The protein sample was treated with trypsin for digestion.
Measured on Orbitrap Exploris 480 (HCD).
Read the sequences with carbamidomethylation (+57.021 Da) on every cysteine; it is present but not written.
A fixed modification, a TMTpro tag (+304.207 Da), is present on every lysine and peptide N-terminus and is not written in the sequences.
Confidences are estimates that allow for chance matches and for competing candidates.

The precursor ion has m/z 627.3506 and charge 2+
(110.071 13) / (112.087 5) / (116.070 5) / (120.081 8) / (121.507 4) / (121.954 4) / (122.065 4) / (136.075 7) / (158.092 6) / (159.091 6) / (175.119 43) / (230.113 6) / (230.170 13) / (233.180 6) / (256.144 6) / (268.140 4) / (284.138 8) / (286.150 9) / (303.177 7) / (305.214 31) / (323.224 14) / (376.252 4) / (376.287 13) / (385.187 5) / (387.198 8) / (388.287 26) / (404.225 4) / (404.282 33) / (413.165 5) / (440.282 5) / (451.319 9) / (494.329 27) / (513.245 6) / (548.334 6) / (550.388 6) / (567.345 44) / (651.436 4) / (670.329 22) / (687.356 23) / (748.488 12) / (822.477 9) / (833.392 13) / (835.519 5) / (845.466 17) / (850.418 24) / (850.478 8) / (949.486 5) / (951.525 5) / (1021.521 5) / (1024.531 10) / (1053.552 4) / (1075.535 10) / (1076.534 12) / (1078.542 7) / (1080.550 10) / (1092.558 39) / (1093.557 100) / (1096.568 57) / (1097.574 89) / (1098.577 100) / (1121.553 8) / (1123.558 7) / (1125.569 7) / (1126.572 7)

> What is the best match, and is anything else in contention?
VYPWTQR (secure)

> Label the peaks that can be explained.
ion	m/z
imm. R-NH3	112.087
imm. Y	136.075
y1-NH3+	158.092
imm. W	159.091
y1+	175.119
y2-NH3+	286.150
y2+	303.177
cleaved tag	305.214
a1+	376.287
int. PWT	385.187
y3-NH3+	387.198
y3+	404.225
b1+	404.282
int. PWTQ	513.245
b2+	567.345
y5-NH3+	670.329
y5+	687.356
a4+	822.477
y6-NH3+	833.392
y6+	850.418
b4+	850.478
b5+	951.525